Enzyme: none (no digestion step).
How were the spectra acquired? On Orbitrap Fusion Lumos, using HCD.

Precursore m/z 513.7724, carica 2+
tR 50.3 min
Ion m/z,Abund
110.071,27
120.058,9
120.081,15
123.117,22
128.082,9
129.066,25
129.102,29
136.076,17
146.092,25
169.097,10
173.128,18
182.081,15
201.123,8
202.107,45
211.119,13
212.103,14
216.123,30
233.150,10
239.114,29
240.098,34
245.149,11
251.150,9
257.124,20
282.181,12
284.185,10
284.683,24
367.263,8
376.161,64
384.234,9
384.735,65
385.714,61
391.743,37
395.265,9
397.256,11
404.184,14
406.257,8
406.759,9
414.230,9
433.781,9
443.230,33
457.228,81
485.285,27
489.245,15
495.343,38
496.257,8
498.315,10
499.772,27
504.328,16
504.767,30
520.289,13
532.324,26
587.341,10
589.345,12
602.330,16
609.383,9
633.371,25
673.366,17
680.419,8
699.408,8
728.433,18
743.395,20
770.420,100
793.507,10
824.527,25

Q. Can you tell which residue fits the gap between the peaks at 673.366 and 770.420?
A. Delta = 97.054; match: proline (P) (residue mass 97.053).

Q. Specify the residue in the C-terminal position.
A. Tyrosine, Y.

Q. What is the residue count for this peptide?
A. Its length is 9 residues.

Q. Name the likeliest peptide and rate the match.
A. QQPALIHGY (99%)

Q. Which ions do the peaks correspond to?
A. y1 = 182.08, y3 = 376.16, y4 = 489.25, y5 = 602.33, y6 = 673.37, y7 = 770.42, y7++ = 385.71, b2 = 257.12, b2-H2O = 239.11, b2-NH3 = 240.10, b5-H2O = 520.29, b6-H2O = 633.37, b8-H2O++ = 414.23, parent-H2O++ = 504.77, internal-PAL = 282.18, internal-PALI = 395.27, internal-PALIH = 532.32, internal-PALIHG = 589.35, immonium H = 110.07, immonium Y = 136.08

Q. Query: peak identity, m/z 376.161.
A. The peak at m/z 376.161 is y3: the last 3 residues (HGY), charge 1+.

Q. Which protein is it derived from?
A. ATP-dependent (S)-NAD(P)H-hydrate dehydratase (NAXD, Q8IW45), residues 190 to 198.

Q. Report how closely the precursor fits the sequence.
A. That is an error of +0.8 ppm, since the calculated m/z is 513.7720.

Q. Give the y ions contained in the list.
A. y1, y3, y4, y5, y6 and y7.